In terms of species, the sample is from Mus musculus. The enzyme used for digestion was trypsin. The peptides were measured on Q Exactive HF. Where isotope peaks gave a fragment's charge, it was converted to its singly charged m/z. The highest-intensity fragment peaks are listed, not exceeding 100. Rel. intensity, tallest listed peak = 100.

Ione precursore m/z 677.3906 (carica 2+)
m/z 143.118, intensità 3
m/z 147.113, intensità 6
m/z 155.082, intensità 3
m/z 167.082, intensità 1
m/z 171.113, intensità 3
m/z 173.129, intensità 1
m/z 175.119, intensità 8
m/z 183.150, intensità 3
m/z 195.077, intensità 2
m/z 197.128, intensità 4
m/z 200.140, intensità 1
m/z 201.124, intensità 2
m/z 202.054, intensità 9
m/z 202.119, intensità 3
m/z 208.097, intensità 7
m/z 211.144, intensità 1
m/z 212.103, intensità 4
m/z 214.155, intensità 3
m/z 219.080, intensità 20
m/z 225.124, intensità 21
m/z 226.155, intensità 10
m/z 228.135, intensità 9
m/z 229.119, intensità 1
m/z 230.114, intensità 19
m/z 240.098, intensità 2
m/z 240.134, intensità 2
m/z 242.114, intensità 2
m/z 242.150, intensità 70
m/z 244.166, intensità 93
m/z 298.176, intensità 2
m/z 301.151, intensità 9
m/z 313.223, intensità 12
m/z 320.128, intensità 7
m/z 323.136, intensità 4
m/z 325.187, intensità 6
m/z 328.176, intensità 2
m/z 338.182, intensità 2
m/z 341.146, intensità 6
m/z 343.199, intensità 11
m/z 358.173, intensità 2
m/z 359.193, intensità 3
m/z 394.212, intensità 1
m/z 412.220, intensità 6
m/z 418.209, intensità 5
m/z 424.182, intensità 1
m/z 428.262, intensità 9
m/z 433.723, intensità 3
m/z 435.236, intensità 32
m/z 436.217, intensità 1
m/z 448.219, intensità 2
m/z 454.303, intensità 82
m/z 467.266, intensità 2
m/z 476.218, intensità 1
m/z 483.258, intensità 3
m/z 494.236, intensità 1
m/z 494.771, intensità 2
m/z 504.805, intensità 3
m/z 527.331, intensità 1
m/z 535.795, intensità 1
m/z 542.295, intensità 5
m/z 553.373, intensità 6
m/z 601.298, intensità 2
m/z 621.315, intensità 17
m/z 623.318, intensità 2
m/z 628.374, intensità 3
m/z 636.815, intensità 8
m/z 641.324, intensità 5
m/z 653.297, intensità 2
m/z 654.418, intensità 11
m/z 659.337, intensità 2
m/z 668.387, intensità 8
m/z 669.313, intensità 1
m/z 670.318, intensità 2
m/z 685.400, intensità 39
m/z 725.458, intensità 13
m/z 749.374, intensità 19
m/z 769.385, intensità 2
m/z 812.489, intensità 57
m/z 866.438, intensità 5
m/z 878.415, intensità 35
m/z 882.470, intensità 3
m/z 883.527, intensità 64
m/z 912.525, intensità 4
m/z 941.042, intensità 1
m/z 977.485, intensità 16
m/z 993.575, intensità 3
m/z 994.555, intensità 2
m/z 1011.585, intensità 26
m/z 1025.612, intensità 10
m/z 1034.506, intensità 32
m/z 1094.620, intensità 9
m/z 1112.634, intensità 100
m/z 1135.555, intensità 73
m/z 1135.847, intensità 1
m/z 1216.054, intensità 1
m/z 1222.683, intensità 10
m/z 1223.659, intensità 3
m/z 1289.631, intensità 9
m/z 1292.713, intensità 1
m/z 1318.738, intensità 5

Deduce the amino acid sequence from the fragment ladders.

With a charge of 2+, the precursor at m/z 677.3906 amounts to 1352.767 Da as a neutral molecule.

y ions in order from the C-terminus, measured from water plus a proton (19.018):
y1 147.113: +128.095 = K
y2 244.166: +97.053 = P
y4 454.303: +210.137 = a gap that fits L/I + P (order open)
y5 553.373: +99.070 = V
y6 654.418: +101.045 = T
y7 725.458: +71.040 = A
y8 812.489: +87.031 = S
y9 883.527: +71.038 = A
y10 1011.585: +128.058 = Q
y11 1112.634: +101.049 = T
Subtracting the last y ion from MH+: 241.14 = a gap that fits L/I + Q (order open)

b ladder as read from the N-terminus, with a proton (1.007) as the base:
b2 242.150: +241.143 = a gap that fits L/I + Q (order open)
b3 343.199: +101.049 = T
b5 542.295: +199.096 = a gap that fits A + Q (order open)

Partial sequence: {241.143}TQASATV{210.137}PK.

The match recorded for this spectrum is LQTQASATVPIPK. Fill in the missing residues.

241.143: LQ, 241.143 by calculation
210.137: PI, 210.137 by calculation
The whole peptide comes to 1352.766 Da, against 1352.767 measured.

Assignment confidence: very strong
Ion assignments: y(1)+ (147.113), y(2)+ (244.166), y(4)+ (454.303), y(5)+ (553.373), y(6)+ (654.418), y(7)+ (725.458), y(8)+ (812.489), y(9)+ (883.527), y(10)+ (1011.585), y(11)+ (1112.634), b(2)+ (242.150), b(3)+ (343.199), b(5)+ (542.295), y(2)-H2O+ (226.155), y(10)-H2O+ (993.575), y(10)-NH3+ (994.555), y(11)-H2O+ (1094.620), y(12)-H2O+ (1222.683), y(12)-NH3+ (1223.659), b(2)-NH3+ (225.124), b(3)-H2O+ (325.187), b(9)-H2O+ (882.470), a(2)+ (214.155), p-H2O++ (668.387), int TV-CO (173.129), int PI-CO (183.150), int VP (197.128), int TV (201.124), int QT-CO (202.119), int PI (211.144), int QT-H2O (212.103), int QT (230.114), int TVP (298.176), int TQA (301.151), int QTQ (358.173), int SATV (359.193)